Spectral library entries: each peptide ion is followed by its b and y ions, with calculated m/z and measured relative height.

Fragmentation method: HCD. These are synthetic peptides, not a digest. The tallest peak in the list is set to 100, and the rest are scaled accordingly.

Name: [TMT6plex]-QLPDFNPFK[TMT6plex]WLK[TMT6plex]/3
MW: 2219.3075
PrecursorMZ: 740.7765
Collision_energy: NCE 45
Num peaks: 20
120.081 12 imm(F)
358.229 100 b1
376.276 28 y1
471.313 38 b2
489.360 18 y2
516.852 2 y4++
568.366 1 b3
590.386 1 y5++
638.913 6 y6++
675.439 20 y3
683.393 30 b4
769.468 1 y8++
773.445 2 b9++
830.461 7 b5
944.504 13 b6
1032.697 4 y4
1041.557 1 b7
1179.765 2 y5
1188.625 2 b8
1276.818 4 y6

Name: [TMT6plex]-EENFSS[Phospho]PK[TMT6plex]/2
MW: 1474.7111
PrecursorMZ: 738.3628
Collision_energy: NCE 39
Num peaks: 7
359.213 26 b1
376.276 21 y1
473.328 100 y2
488.255 22 b2
602.298 31 b3
749.367 25 b4
836.399 10 b5

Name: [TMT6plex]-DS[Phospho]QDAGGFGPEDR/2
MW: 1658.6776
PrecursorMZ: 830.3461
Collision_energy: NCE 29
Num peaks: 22
175.119 100 y1
290.146 47 y2
345.197 81 b1
512.195 13 b2
516.241 12 y4
573.263 22 y5
640.254 4 b3
720.331 10 y6
755.281 42 b4
777.353 13 y7
826.318 12 b5
834.374 25 y8
883.340 6 b6
905.411 84 y9
940.361 6 b7
1020.438 16 y10
1087.429 11 b8
1144.451 9 b9
1148.497 23 y11
1315.495 7 y12
1370.546 7 b11
1485.573 11 b12